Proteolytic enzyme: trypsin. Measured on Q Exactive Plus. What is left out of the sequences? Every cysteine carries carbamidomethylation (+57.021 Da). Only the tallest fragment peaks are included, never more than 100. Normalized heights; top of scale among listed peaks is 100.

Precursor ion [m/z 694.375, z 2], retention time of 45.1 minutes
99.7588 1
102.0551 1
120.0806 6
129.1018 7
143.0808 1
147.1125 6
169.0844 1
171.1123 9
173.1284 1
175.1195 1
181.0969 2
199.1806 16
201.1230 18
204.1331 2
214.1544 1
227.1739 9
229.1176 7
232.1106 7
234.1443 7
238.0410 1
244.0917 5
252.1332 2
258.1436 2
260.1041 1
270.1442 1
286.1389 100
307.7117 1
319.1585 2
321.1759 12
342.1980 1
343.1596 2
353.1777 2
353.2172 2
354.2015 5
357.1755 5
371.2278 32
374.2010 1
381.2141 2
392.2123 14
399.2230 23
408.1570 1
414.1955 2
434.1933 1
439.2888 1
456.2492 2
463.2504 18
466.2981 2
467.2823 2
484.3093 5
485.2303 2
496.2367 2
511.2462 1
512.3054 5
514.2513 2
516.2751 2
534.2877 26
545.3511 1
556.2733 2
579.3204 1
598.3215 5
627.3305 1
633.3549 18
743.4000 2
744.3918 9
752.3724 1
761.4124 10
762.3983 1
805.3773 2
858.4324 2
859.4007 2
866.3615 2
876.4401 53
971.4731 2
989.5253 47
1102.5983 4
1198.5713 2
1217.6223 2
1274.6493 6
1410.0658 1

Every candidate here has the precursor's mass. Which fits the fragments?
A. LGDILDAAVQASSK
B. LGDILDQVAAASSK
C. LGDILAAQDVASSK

B, sequence LGDILDQVAAASSK. Series b and y, matched ions: 16 for A, 18 for B and 13 for C.

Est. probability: 0.99
What each peak is: b3 = 286.1389, y9 = 876.4401, y10 = 989.5253, a4 = 371.2278, y6 = 534.2877, b4 = 399.2230, internal-DI-CO = 201.1230, y7 = 633.3549, y5 = 463.2504, internal-IL-CO = 199.1806, y4 = 392.2123, y3 = 321.1759, y8 = 761.4124, b2 = 171.1123, internal-IL = 227.1739, y8-NH3 = 744.3918, y1-H2O = 129.1018, internal-DI = 229.1176, y2 = 234.1443, y1 = 147.1125, y13 = 1274.6493, internal-DQ = 244.0917, a5 = 484.3093, b5 = 512.3054, internal-LDQ = 357.1755, y11 = 1102.5983, internal-DQV = 343.1596, y9-H2O = 858.4324, a3 = 258.1436, internal-DQVA = 414.1955, y6-H2O = 516.2751, y8-H2O = 743.4000, y8^2+ = 381.2141, b6 = 627.3305, internal-AA = 143.0808, y4-H2O = 374.2010